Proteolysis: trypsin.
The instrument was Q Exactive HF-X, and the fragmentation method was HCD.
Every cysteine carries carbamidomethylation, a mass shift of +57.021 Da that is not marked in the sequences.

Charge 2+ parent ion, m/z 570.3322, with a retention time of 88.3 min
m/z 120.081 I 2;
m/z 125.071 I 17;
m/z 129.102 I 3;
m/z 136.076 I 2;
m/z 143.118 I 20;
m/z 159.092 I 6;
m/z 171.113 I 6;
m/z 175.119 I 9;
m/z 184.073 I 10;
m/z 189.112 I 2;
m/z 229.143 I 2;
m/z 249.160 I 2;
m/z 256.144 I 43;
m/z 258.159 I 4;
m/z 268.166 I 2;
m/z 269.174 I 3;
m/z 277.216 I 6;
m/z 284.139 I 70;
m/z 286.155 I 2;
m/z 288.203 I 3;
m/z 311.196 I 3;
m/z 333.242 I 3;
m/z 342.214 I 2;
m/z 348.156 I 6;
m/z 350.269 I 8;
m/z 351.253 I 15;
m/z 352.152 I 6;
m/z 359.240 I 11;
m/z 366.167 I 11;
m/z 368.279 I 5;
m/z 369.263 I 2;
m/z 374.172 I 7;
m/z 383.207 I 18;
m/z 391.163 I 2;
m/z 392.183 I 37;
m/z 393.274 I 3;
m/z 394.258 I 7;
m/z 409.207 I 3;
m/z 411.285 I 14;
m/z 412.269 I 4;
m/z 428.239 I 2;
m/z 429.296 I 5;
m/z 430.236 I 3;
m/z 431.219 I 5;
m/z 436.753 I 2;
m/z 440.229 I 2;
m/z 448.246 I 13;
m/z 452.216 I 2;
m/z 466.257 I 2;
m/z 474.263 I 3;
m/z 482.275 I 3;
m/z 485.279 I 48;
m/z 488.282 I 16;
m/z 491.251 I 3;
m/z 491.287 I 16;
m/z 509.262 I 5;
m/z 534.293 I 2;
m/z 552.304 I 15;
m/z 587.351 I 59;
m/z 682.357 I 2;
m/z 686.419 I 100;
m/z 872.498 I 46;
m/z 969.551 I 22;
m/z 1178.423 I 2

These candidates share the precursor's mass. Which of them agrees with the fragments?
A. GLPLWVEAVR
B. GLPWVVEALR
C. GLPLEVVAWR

(B)
b and y ions matched in the spectrum: 8 for A, 12 for B and 7 for C.

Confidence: near certain, 99%
What each peak is:
a2	143.118
immonium W	159.092
b2	171.113
y1	175.119
int(PW-28)	256.144
int(WV-28)	258.159
b3	268.166
int(PW)	284.139
int(WV)	286.155
y2	288.203
y3-17	342.214
y3	359.240
int(PWV)	383.207
y7-17^2	428.239
y7^2	436.753
int(PWVV)	482.275
y8^2	485.279
y4	488.282
y5	587.351
int(PWVVEA)	682.357
y6	686.419
y7	872.498
y8	969.551